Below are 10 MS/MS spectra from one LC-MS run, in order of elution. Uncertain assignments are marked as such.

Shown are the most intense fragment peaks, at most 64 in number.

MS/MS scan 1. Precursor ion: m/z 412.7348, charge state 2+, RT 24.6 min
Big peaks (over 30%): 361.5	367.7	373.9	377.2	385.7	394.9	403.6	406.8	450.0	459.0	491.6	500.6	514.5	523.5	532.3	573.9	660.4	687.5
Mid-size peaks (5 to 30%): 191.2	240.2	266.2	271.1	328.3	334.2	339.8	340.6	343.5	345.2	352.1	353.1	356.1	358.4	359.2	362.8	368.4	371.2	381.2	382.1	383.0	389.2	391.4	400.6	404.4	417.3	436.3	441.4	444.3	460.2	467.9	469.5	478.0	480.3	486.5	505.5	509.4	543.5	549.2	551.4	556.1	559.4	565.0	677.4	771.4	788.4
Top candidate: HKDVPTK
Confidence: 55%
Alternative assignments: another sequence or form [45%]
Peak labels:
ion	m/z
b2	266.2
y3-NH3	328.3
y3	345.2
b3	381.2
p-H2O 2+	403.6
y4	444.3
b4	480.3
y5 or b5-H2O	559.4
b6-H2O	660.4
y6	687.5

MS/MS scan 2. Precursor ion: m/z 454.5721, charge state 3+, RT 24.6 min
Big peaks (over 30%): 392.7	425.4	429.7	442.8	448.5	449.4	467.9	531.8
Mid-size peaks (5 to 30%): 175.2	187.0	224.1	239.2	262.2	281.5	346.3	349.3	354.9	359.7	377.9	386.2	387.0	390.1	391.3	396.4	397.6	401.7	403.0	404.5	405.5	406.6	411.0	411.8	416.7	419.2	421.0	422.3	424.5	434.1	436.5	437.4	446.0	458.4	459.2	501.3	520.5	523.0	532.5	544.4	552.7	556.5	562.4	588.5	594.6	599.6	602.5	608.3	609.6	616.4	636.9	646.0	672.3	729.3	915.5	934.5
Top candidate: unknown

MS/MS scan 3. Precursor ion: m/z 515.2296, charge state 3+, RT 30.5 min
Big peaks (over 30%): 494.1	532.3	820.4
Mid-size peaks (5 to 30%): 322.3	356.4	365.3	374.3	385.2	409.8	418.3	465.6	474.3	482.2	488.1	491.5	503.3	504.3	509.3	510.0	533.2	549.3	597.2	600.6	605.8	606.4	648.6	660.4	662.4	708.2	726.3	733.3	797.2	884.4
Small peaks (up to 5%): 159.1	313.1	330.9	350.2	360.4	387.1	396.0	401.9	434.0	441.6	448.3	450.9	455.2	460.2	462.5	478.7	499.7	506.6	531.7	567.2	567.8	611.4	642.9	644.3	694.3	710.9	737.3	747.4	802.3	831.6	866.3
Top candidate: unidentified

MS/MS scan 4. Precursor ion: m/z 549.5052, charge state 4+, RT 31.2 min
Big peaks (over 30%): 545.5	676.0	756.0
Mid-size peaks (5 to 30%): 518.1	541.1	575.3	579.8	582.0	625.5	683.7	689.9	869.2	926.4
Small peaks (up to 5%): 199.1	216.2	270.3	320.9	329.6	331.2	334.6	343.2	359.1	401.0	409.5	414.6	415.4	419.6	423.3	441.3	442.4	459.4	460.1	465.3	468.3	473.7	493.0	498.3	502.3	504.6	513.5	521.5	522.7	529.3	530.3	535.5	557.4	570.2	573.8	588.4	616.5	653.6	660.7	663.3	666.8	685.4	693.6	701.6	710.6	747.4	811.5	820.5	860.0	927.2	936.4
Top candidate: none found

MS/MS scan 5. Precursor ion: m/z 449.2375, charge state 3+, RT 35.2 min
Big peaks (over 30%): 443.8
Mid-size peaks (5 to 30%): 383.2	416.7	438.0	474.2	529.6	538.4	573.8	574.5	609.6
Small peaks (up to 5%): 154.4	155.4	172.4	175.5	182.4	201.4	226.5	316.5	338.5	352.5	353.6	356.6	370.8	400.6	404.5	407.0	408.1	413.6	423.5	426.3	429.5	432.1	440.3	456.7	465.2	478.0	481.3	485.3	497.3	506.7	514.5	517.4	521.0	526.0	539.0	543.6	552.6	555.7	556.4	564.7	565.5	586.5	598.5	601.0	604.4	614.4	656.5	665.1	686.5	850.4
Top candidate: QAAEDKSWRVR
Confidence: 95%
Alternative assignments: none
PTMs: none
Peak labels:
ion	m/z
y5 2+	352.5
b4-NH3 or y9 3+	383.2
y6 2+	416.7
y7 2+	474.2
b5-H2O	497.3
y8 2+	538.4
y9 2+	573.8
y10 2+	609.6
y5-NH3	686.5

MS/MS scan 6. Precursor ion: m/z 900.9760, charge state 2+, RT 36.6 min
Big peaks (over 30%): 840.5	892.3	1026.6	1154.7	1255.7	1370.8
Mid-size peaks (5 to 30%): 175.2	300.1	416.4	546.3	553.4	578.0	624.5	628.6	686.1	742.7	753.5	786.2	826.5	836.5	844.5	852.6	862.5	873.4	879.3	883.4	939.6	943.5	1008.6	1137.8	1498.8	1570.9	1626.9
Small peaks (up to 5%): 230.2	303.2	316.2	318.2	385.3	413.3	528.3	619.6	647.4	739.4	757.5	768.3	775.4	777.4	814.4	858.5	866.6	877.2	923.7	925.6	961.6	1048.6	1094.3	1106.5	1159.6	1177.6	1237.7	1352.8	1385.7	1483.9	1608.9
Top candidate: ETSLDTKSVSEAHLKR
Confidence: 99%
Alternative assignments: none
PTMs: none
Peak labels:
ion	m/z
y1	175.2
b3-H2O	300.1
y2	303.2
b3	318.2
b4-H2O	413.3
y3	416.4
b5-H2O	528.3
b5	546.3
y4	553.4
y10 2+	578.0
y5	624.5
y11 2+	628.6
b6	647.4
y12 2+	686.1
y13 2+	742.7
y6	753.5
b7-H2O	757.5
b7	775.4
y14 2+	786.2
y15 2+	836.5
y7	840.5
b8-H2O	844.5
b8	862.5
p-H2O 2+	892.3
y8	939.6
b9-H2O	943.5
b9	961.6
y9-H2O	1008.6
y9	1026.6
b10	1048.6
y10-NH3	1137.8
y10	1154.7
b11-H2O	1159.6
b11	1177.6
y11-H2O	1237.7
y11	1255.7
y12-H2O	1352.8
y12	1370.8
b13	1385.7
y13	1483.9
b14	1498.8
y14	1570.9
b15-H2O	1608.9
b15	1626.9

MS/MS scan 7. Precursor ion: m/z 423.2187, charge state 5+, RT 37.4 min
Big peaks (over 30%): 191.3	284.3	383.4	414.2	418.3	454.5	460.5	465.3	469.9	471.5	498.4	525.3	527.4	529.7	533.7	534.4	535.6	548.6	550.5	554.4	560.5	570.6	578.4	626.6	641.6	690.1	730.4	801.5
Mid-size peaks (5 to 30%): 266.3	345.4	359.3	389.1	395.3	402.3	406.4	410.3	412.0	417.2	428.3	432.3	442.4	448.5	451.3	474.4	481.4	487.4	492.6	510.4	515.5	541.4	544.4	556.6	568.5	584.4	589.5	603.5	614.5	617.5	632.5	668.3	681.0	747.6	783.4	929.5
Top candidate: AFQSGQDPSKHKAGLFEHK
Confidence: 95%
Alternative assignments: none
PTMs: none
Peak labels:
ion	m/z
a2	191.3
y2	284.3
y3-H2O or b11 3+	395.3
b4-NH3	417.2
y11 3+	428.3
y9 2+	533.7
y4 or y15 3+	560.5
y11 2+	641.6
y12 2+	690.1
y6	730.4
y13 2+	747.6
y7-H2O	783.4
y7	801.5
y8	929.5

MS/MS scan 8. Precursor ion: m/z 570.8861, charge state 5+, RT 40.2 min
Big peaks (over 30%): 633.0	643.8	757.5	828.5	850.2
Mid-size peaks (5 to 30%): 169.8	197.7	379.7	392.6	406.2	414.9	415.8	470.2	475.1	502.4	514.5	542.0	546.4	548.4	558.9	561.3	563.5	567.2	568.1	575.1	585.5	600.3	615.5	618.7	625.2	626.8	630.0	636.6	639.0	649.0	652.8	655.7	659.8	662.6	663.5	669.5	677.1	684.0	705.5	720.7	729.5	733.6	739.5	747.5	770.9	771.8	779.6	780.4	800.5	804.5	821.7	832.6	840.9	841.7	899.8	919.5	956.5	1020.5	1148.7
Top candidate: no reliable match

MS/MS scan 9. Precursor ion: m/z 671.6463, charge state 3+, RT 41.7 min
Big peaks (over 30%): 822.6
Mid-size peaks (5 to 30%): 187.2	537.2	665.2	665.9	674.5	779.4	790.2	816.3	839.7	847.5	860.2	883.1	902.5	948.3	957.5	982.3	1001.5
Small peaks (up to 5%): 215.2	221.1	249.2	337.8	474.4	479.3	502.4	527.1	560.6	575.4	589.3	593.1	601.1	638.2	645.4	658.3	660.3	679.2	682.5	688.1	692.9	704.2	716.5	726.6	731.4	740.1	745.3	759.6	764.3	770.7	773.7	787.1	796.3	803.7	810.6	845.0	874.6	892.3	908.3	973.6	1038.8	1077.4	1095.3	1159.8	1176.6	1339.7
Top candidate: TFASGQRDEIAYHGMSSR
Confidence: 90%
Alternative assignments: none
PTMs: none
Peak labels:
ion	m/z
a2	221.1
b2	249.2
y5	537.2
y6	674.5
b7-NH3	731.4
y15 2+	847.5
y16 2+	883.1
y8	908.3
b11	1176.6
b12	1339.7

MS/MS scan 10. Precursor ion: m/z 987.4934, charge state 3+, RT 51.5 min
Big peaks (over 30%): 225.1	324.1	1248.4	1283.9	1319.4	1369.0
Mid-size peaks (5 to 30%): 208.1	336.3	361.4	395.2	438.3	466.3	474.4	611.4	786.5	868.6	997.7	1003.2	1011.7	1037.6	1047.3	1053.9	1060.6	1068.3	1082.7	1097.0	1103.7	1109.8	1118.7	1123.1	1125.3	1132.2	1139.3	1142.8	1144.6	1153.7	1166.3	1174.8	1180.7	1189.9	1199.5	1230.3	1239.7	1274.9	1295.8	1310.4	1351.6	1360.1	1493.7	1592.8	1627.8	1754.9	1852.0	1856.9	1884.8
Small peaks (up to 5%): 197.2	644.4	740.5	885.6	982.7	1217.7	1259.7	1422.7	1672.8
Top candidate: SHVAAPDFQRPPQAAQDFEQEHLTIK
Confidence: 99%
Alternative assignments: none
PTMs: none
Peak labels:
ion	m/z
a2	197.2
b2-NH3	208.1
b2	225.1
b3	324.1
y3	361.4
b4	395.2
a5	438.3
b5	466.3
y4	474.4
y5	611.4
y6	740.5
y7	868.6
b18 2+	982.7
y8	997.7
b19 2+	1047.3
y9	1144.6
y20 2+	1199.5
y21 2+	1248.4
y10	1259.7
y22-H2O 2+	1274.9
y22 2+	1283.9
y23-H2O 2+	1310.4
y23 2+	1319.4
b24 2+	1351.6
y24 2+	1369.0
y15	1754.9
y16	1852.0

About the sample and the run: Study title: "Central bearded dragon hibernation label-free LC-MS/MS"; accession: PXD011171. Origin (species): Pogona vitticeps. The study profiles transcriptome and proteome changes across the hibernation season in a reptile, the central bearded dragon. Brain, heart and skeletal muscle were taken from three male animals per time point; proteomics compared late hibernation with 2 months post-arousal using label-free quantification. Tissue homogenized in RIPA buffer with protease inhibitors, trypsin digestion, nanoLC C18 60 min gradient, Orbitrap Fusion Lumos positive DDA, HCD with ion-trap MS2, label-free quantification, Mascot search. Cleavage enzyme: trypsin. The peptides were measured on Orbitrap Fusion Lumos. Fragment masses are of low resolution, good to about 0.5 m/z.